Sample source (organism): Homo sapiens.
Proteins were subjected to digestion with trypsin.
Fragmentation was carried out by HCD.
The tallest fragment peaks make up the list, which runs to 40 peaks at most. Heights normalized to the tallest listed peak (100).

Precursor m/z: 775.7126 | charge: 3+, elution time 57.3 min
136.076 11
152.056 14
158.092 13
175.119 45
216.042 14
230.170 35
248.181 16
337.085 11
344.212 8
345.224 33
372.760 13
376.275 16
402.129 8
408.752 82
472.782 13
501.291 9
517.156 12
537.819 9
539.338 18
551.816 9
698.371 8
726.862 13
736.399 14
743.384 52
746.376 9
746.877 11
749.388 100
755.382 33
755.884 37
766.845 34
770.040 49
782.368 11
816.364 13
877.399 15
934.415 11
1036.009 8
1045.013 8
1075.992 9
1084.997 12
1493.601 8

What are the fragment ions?
175.119: y1 +R; 345.224: y3 +GL; 816.364: y6 +Y(ph)VE; 344.212: b1 +(tmt)-N; 408.752: b3 2+ +K(tmt)D; 472.782: b4 2+ +Q; 501.291: b5 2+ +G; 551.816: b6 2+ +T; 755.382: b9 2+ +YED; 158.092: y1-NH3; 746.376: b9-H2O 2+; 770.040: prec-NH3 3+; 136.076: immonium Y; 216.042: immonium Y(ph); 230.170: tag ion; 746.877: b9-H2O 2+ isotope; 755.884: b9 2+ isotope

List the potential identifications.
(tmt)-NK(tmt)DQGTYEDY(ph)VEGLR
Estimated confidence: 90%
Other possibilities: (tmt)-NK(tmt)DQGTY(ph)EDYVEGLR - 5%
The peaks do not settle the modification site.

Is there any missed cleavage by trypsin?
1, located after K2.

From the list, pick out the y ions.
y1, y3 and y6.